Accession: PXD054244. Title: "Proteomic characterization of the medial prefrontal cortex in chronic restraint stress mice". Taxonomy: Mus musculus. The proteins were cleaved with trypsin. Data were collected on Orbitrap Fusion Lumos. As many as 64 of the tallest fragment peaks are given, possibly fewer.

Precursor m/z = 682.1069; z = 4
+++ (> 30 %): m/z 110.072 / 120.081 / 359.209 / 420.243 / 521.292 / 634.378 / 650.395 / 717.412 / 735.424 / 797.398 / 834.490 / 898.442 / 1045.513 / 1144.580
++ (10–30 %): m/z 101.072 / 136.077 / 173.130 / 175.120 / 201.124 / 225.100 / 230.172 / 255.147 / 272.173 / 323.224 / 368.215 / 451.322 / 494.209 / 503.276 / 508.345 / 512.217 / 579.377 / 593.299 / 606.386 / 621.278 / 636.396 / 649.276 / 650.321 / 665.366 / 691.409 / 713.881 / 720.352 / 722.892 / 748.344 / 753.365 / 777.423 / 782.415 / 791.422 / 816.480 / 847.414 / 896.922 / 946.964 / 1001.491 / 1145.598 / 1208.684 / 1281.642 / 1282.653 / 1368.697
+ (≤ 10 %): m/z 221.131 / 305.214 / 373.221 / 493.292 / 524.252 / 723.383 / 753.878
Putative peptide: (tmtpro)-DTLTVVTADHSHVFTFGGYTPR, secure, 99%
Monoisotopic mass: 2724.3832 Da; Bonds covered: 17 of 21
Peaks accounted for: y1 (175.120); y2 (272.173); y3 (373.221); y5 (593.299); y6 (650.321); y7 (797.398); y8 (898.442); y9 (1045.513); y10 (1144.580); y11 (1281.642); y13^2 (753.365); y16^2 (896.922); b1 (420.243); b2 (521.292); b3 (634.378); b4 (735.424); b5 (834.490); b11^2 (722.892); b12^2 (791.422); y2-NH3 (255.147); b2-H2O (503.276); b4-H2O (717.412); b5-H2O (816.480); b11-H2O^2 (713.881); b12-H2O^2 (782.415); a2 (493.292); a3 (606.386); internal TV-CO (173.130); internal TV (201.124); internal HS (225.100); imm(H) (110.072); imm(F) (120.081); imm(Y) (136.077); cleaved tag (305.214); y11 isotope (1282.653)